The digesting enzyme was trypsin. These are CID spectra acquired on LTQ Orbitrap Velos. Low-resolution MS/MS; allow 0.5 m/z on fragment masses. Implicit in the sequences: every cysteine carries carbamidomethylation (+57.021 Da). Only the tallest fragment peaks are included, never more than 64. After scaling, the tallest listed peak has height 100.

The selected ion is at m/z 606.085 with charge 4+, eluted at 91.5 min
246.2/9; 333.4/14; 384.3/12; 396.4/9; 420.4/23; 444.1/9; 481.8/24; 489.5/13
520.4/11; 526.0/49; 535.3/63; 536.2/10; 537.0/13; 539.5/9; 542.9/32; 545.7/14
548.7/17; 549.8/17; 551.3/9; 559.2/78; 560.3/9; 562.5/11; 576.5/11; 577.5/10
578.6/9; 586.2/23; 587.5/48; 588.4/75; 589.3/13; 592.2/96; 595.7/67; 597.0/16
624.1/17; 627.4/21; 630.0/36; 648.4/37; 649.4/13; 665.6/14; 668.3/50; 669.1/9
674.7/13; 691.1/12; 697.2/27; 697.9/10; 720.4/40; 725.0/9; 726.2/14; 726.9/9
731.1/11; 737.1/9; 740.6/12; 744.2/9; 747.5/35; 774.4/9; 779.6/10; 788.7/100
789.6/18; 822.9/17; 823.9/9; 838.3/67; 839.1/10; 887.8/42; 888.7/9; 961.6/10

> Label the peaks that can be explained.
- y2, 246.2
- y3, 333.4
- y4, 420.4
- y5, 535.3
- y6, 648.4
- y7, 747.5
- y9, 961.6
- y11++, 588.4
- b11++, 489.5
- b13++, 595.7
- b14++, 624.1
- b15++, 674.7
- b16++, 731.1
- b17++, 788.7
- b18++, 838.3
- b18+++, 559.2
- b19++, 887.8
- b19+++, 592.2
- b20+++, 630.0
- b21+++, 668.3
- y6 isotope, 649.4

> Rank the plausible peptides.
GHGR[+14.0157]GGGLTGLLVGTLDVVLDSSAR (0.99)

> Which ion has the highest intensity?
You are looking at b17++ at m/z 788.7, which corresponds to the first 17 residues (GHGRGGGLTGLLVGTLD), charge 2+.

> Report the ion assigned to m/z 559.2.
Peak m/z 559.2 -> b18+++: the first 18 residues (GHGRGGGLTGLLVGTLDV), charge 3+.

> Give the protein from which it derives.
TBC1 domain family member 9B (TBC1D9B, Q66K14), residues 31 to 55.

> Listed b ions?
b11, b13, b14, b15, b16, b17, b18, b19, b20 and b21.